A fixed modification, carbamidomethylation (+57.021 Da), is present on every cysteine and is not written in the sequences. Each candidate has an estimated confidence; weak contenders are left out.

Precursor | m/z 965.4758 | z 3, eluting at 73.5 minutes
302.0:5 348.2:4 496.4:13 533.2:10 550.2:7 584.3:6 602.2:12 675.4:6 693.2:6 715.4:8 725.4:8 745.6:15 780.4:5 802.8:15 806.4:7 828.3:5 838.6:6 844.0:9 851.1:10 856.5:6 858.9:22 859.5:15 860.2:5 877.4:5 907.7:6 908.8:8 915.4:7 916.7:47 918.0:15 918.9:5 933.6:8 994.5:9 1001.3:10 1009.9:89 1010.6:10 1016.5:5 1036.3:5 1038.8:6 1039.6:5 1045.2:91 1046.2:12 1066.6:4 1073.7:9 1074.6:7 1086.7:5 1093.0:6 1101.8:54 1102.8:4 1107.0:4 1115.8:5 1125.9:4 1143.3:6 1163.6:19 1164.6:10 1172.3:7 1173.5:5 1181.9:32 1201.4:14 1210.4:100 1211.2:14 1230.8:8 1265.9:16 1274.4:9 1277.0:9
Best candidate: [Formyl]-DGFQGCLASVDLNGRLPDLINDALHR
P(correct): 0.85
Alternative assignments: anything else (0.15)
Mods: formylation on the N-terminus
Formula: C123H196N38O41S
Theoretical neutral mass: 2893.4141 Da
Precursor mass error: -2.9 ppm
Intensity explained: 66%
Bonds covered: 16 of 25
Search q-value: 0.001
Precursor neutral mass: 2893.406 Da
Order not fixed by the main ion series: G2-F3, S9-V10, G14-L16, D18-L19, N21-D22, A23-R26
Interpreted peaks: 348.2 b3, 496.4 y4, 533.2 b5, 693.2 b6, 725.4 y6, 745.6 y13++, 802.8 y14++, 806.4 b7, 838.6 y7, 858.9 y15++, 877.4 b8, 916.7 y16++, 918.0 y25+++, 933.6 y8-H2O, 1009.9 y18++, 1045.2 y19++, 1066.6 y9, 1101.8 y20++, 1163.6 y10, 1164.6 y10 isotope, 1181.9 y21++, 1210.4 y22++, 1274.4 y23++

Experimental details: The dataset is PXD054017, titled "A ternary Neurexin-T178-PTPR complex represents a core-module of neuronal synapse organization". The study's record names Mus musculus and Rattus norvegicus. Recorded for this sample: material: brain membrane fraction; treatment: affinity purification with anti-NRX3; method: Orbitrap Elite, CID top10. Protein cleavage by trypsin. Which fragmentation method? CID. Fragment tolerance: 0.5 m/z.